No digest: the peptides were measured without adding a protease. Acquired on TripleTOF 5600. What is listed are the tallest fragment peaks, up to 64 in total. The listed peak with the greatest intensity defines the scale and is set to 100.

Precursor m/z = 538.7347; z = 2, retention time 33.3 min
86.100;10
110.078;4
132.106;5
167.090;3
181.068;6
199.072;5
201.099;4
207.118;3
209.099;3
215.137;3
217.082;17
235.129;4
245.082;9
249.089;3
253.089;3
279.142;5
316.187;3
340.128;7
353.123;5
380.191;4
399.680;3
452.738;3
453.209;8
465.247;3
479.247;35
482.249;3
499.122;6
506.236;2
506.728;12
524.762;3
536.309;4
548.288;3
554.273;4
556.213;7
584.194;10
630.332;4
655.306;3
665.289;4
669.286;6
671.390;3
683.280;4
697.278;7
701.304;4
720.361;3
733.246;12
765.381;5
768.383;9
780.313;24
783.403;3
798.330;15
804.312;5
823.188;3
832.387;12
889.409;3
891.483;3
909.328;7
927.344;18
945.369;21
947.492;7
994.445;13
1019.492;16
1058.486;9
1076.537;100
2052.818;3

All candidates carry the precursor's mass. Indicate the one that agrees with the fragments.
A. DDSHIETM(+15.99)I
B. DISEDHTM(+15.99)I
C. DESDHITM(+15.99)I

C
Matched b and y ion counts: 5 for A, 5 for B and 8 for C.

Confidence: 0.99
What each peak is: 217.082 a2; 245.082 b2; 279.142 y2; 316.187 y3-64; 340.128 SDH internal; 380.191 y3; 453.209 SDHI internal; 584.194 b5; 630.332 y5; 669.286 a6; 697.278 b6; 780.313 b7-18; 798.330 b7; 832.387 y7; 927.344 b8-18; 945.369 b8